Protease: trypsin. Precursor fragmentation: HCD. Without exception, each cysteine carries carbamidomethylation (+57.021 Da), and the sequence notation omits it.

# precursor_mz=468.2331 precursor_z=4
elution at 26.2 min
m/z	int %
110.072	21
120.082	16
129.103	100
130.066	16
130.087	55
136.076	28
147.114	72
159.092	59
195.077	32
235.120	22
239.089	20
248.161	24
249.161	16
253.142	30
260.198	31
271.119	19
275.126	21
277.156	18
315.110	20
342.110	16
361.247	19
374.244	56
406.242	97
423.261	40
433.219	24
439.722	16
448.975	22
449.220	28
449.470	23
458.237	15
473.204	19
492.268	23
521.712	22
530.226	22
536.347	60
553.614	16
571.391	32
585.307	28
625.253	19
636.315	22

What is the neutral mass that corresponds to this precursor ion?
1868.903 Da, found by subtracting 1.00728 from the m/z and multiplying the difference by 4.

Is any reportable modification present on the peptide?
Yes, namely oxidation on M10.

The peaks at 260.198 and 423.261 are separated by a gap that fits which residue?
Between the peaks lies a gap of 163.063, matching tyrosine (Y), for which the residue mass is 163.063.

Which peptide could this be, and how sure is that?
NPHHSQWGDM[Oxidation]KLYLK - almost certain

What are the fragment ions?
  147.114 y(1)+
  260.198 y(2)+
  423.261 y(3)+
  536.347 y(4)+
  406.242 y(6)++
  492.268 y(8)++
  585.307 y(9)++
  553.614 y(13)+++
  439.722 y(14)++++
  530.226 b(9)++
  129.103 y(1)-H2O+
  130.087 y(1)-NH3+
  374.244 y(6)-CH4SO++
  195.077 b(2)-NH3+
  521.712 b(9)-NH3++
  235.120 int(PH)
  249.161 int(LY-CO)
  275.126 int(HH)
  277.156 int(LY)
  110.072 immonium H
  136.076 immonium Y
  159.092 immonium W